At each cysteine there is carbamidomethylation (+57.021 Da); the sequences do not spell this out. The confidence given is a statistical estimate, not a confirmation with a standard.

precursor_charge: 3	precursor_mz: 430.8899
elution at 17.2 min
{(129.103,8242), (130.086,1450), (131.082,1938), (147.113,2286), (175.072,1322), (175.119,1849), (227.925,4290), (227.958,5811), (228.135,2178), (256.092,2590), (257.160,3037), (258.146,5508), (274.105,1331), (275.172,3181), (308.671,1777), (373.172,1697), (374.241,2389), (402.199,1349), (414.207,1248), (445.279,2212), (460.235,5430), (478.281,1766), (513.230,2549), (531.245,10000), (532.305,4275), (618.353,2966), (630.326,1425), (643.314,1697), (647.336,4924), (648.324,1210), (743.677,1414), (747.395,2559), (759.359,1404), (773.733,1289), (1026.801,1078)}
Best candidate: ASKDEIDSAVQK
Probability: 0.99
Modified residues: none | Elemental formula: C53H91N15O22 | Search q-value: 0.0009 | Measured neutral mass: 1289.648 Da
Identified fragments:
{(129.103,8242) y1-H2O, (130.086,1450) y1-NH3, (131.082,1938) a2, (147.113,2286) y1, (175.072,1322) ?, (175.119,1849) ?, (227.925,4290) ?, (227.958,5811) ?, (228.135,2178) VQ internal, (256.092,2590) DSA-H2O internal, (257.160,3037) y2-H2O, (258.146,5508) y2-NH3, (274.105,1331) DSA internal, (275.172,3181) y2, (308.671,1777) ?, (373.172,1697) KDE internal, (374.241,2389) y3, (402.199,1349) b4, (414.207,1248) ?, (445.279,2212) y4, (460.235,5430) ?, (478.281,1766) ?, (513.230,2549) b5-H2O, (531.245,10000) b5, (532.305,4275) y5, (618.353,2966) ?, (630.326,1425) ?, (643.314,1697) ?, (647.336,4924) y6, (648.324,1210) ?, (743.677,1414) ?, (747.395,2559) ?, (759.359,1404) b7, (773.733,1289) ?, (1026.801,1078) ?}

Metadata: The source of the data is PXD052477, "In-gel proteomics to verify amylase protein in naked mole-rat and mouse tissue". The study's record names Mus musculus and Heterocephalus glaber. Sample details: extract: in-gel tryptic digest. Proteins were subjected to digestion with trypsin. Instrument: Orbitrap Exploris 480, HCD.